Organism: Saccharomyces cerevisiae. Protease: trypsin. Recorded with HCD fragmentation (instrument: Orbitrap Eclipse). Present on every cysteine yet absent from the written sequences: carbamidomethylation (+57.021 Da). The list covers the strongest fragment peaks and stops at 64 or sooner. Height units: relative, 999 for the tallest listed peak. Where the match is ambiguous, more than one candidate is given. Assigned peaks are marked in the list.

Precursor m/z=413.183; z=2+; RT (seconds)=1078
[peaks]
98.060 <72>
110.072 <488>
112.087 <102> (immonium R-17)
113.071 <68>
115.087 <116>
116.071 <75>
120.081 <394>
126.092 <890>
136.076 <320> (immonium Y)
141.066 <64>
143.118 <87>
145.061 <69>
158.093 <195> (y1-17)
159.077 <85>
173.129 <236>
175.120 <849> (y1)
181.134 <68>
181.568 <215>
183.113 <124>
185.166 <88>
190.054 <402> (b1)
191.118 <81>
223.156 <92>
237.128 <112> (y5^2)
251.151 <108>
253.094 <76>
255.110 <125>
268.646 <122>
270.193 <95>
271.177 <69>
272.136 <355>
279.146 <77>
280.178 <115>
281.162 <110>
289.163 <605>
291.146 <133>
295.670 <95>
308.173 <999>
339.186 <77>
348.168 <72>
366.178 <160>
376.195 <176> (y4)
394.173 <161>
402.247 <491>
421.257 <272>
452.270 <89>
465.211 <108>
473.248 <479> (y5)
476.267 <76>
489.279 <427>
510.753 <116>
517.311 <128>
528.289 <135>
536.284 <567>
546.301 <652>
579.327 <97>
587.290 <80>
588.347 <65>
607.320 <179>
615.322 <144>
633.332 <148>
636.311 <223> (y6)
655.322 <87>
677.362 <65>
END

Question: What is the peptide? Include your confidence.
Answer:
* (ac)-M(ox)YPGSGR: very high

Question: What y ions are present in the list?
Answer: y1, y4, y5 and y6.

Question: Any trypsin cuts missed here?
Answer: No missed cleavages.

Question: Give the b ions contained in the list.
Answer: b1.